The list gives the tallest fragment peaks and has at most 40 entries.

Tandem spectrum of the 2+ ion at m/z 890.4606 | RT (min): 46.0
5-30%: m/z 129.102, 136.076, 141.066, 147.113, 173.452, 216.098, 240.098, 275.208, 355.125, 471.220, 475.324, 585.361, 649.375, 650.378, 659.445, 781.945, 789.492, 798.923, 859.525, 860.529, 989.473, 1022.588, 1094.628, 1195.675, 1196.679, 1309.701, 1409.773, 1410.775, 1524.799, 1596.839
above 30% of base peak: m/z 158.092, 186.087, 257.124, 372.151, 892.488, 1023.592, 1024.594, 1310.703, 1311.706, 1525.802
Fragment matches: 147.113 is y1 +K, 275.208 is y2 +K, 475.324 is y4 +TV, 659.445 is y6 +AL, 859.525 is y8 +AE, 1022.588 is y9 +Y, 1309.701 is y12 +DTA, 186.087 is b2 +NA, 257.124 is b3 +A, 372.151 is b4 +D, 471.220 is b5 +V, 129.102 is y1-H2O, 240.098 is b3-NH3, 355.125 is b4-NH3, 158.092 is a2, 136.076 is immonium Y
Proposed peptides: {"NAADVDTAYAEALTVKK": 0.99}
Mods: none | Elemental formula: C77H126N20O28 | Cleavages seen: 10 of 16 | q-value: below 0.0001 | From protein: Cbb3-type cytochrome c oxidase subunit CcoO (ccoO, A0AA86AN52) | Protein positions: 142-158 | Organism: Sulfurospirillum multivorans | Observed mass: 1778.907 Da

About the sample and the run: The study's record names Sulfurospirillum multivorans and Sulfurospirillum cavolei NBRC 109482. Experimental condition: material: cells; extract: crude extract, short SDS gel cleanup. Protein cleavage by trypsin. Mass spectrometer: Orbitrap Fusion. Fragmentation method: HCD.